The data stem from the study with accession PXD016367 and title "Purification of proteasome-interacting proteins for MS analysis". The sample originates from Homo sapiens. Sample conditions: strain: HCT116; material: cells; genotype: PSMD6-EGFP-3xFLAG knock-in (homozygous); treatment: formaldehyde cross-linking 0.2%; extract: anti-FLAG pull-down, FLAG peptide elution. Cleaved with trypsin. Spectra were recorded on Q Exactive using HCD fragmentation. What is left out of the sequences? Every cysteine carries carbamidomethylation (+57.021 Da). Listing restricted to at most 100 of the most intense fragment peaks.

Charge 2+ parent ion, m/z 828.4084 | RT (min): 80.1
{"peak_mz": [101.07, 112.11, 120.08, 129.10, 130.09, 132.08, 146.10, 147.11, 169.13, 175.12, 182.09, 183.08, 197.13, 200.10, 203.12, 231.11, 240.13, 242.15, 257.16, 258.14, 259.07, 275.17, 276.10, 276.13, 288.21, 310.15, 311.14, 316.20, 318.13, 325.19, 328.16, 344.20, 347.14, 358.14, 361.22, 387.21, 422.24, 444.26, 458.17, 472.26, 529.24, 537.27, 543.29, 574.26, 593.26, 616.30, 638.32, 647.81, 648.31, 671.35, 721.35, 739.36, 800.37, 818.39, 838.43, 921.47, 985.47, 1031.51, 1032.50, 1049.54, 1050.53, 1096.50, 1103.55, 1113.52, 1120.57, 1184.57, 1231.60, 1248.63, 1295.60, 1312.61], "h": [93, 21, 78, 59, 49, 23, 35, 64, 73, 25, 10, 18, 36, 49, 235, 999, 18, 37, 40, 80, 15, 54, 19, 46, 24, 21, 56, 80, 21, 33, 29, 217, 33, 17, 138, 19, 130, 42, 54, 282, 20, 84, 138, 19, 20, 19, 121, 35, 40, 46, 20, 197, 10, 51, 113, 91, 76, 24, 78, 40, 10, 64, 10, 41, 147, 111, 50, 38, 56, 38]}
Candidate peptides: {"[Delta:H(2)C(2)]-FGIQAQM[Oxidation]VTTDFQK": 0.90}
Modified residues: an acetaldehyde adduct on the N-terminus and oxidation on M7; Theoretical neutral mass: 1654.8025 Da; Error: -0.1 ppm; Bonds covered: 12 of 13; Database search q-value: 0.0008; From protein: Proteasome subunit beta type-3 (PSMB3, P49720); Location: 28-41; Observed mass: 1654.802 Da; Residues the ladder does not order: F1-G2
Fragment matches:
- imm. Q, 101.07
- imm. F, 120.08
- y1-H2O, 129.10
- y1-NH3, 130.09
- a1, 146.10
- y1, 147.11
- int QA, 200.10
- a2, 203.12
- b2, 231.11
- int IQ, 242.15
- y2-H2O, 257.16
- y2-NH3, 258.14
- y2, 275.17
- int QM[Oxidation], 276.10
- int FQ, 276.13
- a3, 316.20
- int TTD, 318.13
- int QAQ, 328.16
- b3, 344.20
- int AQM[Oxidation], 347.14
- y3, 422.24
- a4, 444.26
- b4, 472.26
- y4, 537.27
- b5, 543.29
- y5, 638.32
- y11-H2O++, 647.81
- b6, 671.35
- y6-H2O, 721.35
- y6, 739.36
- b7-H2O, 800.37
- b7, 818.39
- y7, 838.43
- y8-CH4SO, 921.47
- y8, 985.47
- y9-NH3, 1096.50
- y9, 1113.52
- y10-CH4SO, 1120.57
- y10, 1184.57
- y11-CH4SO, 1248.63
- y11-NH3, 1295.60
- y11, 1312.61